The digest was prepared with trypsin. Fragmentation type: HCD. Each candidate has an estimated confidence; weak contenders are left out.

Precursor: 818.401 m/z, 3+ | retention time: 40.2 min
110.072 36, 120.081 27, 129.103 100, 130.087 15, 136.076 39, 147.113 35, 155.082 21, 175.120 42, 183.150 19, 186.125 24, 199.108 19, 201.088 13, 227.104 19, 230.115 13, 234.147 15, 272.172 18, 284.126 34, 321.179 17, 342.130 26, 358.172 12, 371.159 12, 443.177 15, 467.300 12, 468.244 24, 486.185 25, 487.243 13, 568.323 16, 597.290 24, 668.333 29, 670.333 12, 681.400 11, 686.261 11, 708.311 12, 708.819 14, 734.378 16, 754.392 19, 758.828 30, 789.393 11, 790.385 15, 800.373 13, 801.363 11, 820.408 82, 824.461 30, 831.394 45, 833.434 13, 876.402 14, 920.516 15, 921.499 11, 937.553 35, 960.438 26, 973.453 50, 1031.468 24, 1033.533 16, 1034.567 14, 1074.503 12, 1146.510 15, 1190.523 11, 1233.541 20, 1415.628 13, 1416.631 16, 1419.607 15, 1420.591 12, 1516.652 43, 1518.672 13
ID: GKAPITQQLPGESDAEYAEFSSK (prob. 99%)
Modified residues: none
Formula: C107H165N27O39
Bond coverage: 16 of 22
Measured neutral mass: 2452.181 Da
Peak identities: y1 147.113, y2 234.147, y3 321.179, y4 468.244, y5 597.290, y6 668.333, y7 831.394, y8 960.438, y9 1031.468, y10 1146.510, y11 1233.541, y13 1419.607, y14 1516.652, y14^2 758.828, b2 186.125, b5 467.300, b8 824.461, b9 937.553, y1-H2O 129.103, y1-NH3 130.087, b9-NH3 920.516, PGE internal 284.126, TQQ internal 358.172, PGES internal 371.159, PGESD internal 486.185, PITQQL internal 681.400, imm. F 120.081, imm. Y 136.076